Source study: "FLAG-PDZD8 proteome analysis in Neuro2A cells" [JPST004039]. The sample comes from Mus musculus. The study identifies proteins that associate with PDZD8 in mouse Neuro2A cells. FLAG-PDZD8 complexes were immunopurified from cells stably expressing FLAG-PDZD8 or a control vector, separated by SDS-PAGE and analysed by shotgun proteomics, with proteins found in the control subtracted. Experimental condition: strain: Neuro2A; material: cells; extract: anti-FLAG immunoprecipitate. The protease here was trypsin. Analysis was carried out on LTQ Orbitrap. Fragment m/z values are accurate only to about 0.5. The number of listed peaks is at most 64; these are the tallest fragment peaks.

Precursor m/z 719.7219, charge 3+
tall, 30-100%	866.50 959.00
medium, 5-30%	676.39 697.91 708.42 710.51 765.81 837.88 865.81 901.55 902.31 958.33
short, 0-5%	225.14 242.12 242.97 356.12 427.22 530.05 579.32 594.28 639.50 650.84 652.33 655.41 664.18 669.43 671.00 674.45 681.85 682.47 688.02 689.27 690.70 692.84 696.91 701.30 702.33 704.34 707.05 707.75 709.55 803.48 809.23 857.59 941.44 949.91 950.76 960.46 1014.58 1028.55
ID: IQNAGGSVMIQRVNGSLAVSR
ID confidence: almost certain
Runners-up: none found
Error: -2.1 ppm | Intensity explained: 46% | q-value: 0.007 | Neutral mass: 2156.144 Da | Order not shown by the fragments: I1-Q2, S7-V13, G15-R21
Assignments: 242.12 -> b2; 427.22 -> b4; 689.27 -> y7; 803.48 -> y8; 809.23 -> y15++; 837.88 -> y16++; 865.81 -> y17++; 901.55 -> y18++; 959.00 -> y19++